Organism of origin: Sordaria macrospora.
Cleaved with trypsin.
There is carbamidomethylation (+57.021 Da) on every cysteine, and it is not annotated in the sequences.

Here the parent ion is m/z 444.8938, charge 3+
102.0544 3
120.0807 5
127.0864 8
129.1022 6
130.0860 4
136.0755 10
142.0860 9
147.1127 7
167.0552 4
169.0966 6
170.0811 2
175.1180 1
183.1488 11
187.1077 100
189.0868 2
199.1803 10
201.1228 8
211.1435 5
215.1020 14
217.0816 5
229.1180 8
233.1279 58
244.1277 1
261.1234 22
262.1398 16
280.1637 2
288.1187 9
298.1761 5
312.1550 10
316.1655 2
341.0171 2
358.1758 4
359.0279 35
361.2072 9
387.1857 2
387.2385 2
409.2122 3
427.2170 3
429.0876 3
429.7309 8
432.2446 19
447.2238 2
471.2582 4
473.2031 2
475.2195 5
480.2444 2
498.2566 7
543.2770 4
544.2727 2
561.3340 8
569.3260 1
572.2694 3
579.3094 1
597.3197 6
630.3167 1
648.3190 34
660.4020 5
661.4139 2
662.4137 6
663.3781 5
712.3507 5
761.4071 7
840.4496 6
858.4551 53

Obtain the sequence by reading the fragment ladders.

From precursor m/z 444.8938 and charge 3+, the neutral mass comes to 1331.660 Da.

In the y series, reading runs from the C-terminus and begins at water plus a proton (19.018):
y1 147.1127: +128.0949 = K
y2 262.1398: +115.0271 = D
y3 361.2072: +99.0674 = V
y4 432.2446: +71.0374 = A
y6 648.3190: +216.0744 = perhaps D + T, or E + S (order unknown)
y7 761.4071: +113.0881 = L/I
y8 858.4551: +97.0480 = P
Taking the last y ion from MH+ leaves 474.21 = residues left unassigned

b series (read from the N-terminus; start 1.007, a proton):
b2 215.1020: +214.0947 = perhaps D + V (order unknown)
b3 312.1550: +97.0530 = P
b4 475.2195: +163.0645 = Y
b5 572.2694: +97.0499 = P

So far the sequence reads <gap 214.0947>PYPL<gap 216.0744>AVDK, with masses in place of the unread parts. I and L are not distinguished.

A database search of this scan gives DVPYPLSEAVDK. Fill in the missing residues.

The gap of 214.0947 is DV, calculated 214.095.
The gap of 216.0744 is SE, calculated 216.075.
Peptide mass: 1331.661 Da (calculated).

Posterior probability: 99%
Matched peaks: 102.05 imm E, 129.10 y1-H2O, 130.09 y1-NH3, 136.08 imm Y, 147.11 y1, 183.15 internal PL-CO, 187.11 a2, 189.09 internal SE-CO, 201.12 internal LS, 211.14 internal PL, 215.10 b2, 217.08 internal SE, 233.13 internal PY-CO, 244.13 y2-H2O, 261.12 internal PY, 262.14 y2, 280.16 internal PLS-H2O, 288.12 internal SEA, 298.18 internal PLS, 312.16 b3, 358.18 internal PYP, 361.21 y3, 387.19 internal SEAV, 427.22 internal PLSE, 429.73 y8++, 432.24 y4, 447.22 a4, 471.26 internal PYPL, 475.22 b4, 498.26 internal PLSEA, 543.28 y5-H2O, 544.27 a5, 572.27 b5, 597.32 internal PLSEAV, 648.32 y6, 761.41 y7, 840.45 y8-H2O, 858.46 y8